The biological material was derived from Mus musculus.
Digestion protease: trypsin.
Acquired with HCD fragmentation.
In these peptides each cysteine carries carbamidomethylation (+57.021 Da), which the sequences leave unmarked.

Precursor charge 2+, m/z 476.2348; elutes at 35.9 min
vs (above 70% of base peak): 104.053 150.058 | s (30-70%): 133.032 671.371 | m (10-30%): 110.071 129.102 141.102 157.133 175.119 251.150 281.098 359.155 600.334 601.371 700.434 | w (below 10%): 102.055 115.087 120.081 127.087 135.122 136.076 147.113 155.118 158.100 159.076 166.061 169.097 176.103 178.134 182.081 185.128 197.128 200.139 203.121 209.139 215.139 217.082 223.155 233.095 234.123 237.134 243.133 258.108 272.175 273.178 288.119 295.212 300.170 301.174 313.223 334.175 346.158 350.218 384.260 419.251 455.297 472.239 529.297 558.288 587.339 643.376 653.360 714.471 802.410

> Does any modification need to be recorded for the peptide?
No, there is none to report.

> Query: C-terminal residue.
Residue: methionine (M).

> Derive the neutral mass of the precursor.
950.455 Da, found by subtracting 1.00728 from the m/z and multiplying the difference by 2.

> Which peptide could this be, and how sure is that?
1) KAITDAAMM 0.99

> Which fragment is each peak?
imm. M 104.053, y1 150.058, int. AI-CO 157.133, int. AI 185.128, int. IT-H2O 197.128, b2 200.139, int. IT 215.139, int. TD 217.082, int. DAA 258.108, y2 281.098, int. TDA 288.119, b3-H2O 295.212, b3 313.223, int. TDAA 359.155, b5 529.297, b6 600.334, a7 643.376, b7-H2O 653.360, b7 671.371, b8 802.410

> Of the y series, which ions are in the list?
y1 and y2.

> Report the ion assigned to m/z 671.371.
m/z 671.371 is due to b7, that is, the first 7 residues (KAITDAA), charge 1+.